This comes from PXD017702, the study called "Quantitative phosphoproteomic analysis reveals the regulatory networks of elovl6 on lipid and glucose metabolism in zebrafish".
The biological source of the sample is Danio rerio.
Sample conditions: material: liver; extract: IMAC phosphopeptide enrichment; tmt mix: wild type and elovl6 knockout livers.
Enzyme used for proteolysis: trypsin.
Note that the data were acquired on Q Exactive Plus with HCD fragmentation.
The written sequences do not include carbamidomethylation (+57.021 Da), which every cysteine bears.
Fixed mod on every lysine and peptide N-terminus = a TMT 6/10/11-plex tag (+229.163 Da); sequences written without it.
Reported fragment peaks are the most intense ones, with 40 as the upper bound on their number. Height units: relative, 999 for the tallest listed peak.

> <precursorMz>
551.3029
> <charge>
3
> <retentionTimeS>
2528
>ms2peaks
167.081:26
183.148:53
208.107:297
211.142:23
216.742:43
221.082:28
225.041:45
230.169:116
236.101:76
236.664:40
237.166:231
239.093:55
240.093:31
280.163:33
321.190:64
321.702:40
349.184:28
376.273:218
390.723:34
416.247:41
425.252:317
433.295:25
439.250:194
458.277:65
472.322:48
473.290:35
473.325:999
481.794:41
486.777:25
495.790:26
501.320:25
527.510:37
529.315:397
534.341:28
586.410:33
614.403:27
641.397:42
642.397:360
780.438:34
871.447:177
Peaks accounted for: [(376.27, "y1"), (473.33, "y2"), (237.17, "y2^2"), (586.41, "y3"), (458.28, "b2"), (529.32, "b3"), (642.40, "b4"), (871.45, "b6-H3PO4"), (501.32, "a3"), (614.40, "a4"), (183.15, "int. PL-CO"), (211.14, "int. PL"), (230.17, "intact tag")]
Ranked matches:
- DLALCS[Phospho]PLPK, probability 99%
Chemical formula: C65[13C]8H125N14[15N]2O22PS; Calculated monoisotopic mass: 1650.8822 Da; Precursor error: +2.8 ppm; Backbone bonds with an ion: 6 of 9; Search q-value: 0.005; Residues whose order the peaks leave open: D1-L2, C5-P7